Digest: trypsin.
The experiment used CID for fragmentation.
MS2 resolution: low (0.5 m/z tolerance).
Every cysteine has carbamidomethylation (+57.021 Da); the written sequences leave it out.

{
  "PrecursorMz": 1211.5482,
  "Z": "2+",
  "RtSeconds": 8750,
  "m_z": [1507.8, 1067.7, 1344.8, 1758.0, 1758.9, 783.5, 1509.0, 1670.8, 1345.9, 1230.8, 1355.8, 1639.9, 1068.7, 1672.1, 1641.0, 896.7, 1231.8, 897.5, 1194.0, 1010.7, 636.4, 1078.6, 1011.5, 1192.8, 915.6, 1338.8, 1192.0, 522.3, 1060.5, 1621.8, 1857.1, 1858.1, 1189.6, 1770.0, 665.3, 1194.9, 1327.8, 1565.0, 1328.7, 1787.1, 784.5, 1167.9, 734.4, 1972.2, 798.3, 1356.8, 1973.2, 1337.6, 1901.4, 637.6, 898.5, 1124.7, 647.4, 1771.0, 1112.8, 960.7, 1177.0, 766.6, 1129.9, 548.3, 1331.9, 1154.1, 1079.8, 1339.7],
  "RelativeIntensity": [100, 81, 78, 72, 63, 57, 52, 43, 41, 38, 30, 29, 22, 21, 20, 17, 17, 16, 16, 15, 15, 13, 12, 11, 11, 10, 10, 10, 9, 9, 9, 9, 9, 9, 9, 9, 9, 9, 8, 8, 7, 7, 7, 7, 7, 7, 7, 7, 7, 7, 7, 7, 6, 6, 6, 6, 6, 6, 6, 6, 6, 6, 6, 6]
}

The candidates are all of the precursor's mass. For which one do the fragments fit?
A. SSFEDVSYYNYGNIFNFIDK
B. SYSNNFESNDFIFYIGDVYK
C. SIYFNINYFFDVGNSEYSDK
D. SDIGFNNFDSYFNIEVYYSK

A
Match counts for b and y ions: 22 for A, 2 for B, 1 for C and 2 for D.

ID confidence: almost certain
Peak identities:
522.3	y4
548.3	b5-18
636.4	y5
647.4	b6-18
665.3	b6
734.4	b7-18
766.6	y6-17
783.5	y6
784.5	y6 iso1
896.7	y7
915.6	b8
1010.7	y8
1060.5	b9-18
1067.7	y9
1068.7	y9 iso1
1078.6	b9
1124.7	y18^2
1192.8	b10
1230.8	y10
1231.8	y10 iso1
1327.8	y11-17
1328.7	y11-17 iso1
1337.6	b11-18
1344.8	y11
1345.9	y11 iso1
1355.8	b11
1356.8	b11 iso1
1507.8	y12
1509.0	y12 iso1
1621.8	b14-18
1639.9	b14
1641.0	b14 iso1
1670.8	y13
1758.0	y14
1758.9	y14 iso1
1770.0	b15-17
1771.0	b15-17 iso1
1857.1	y15
1858.1	y15 iso1
1972.2	y16
1973.2	y16 iso1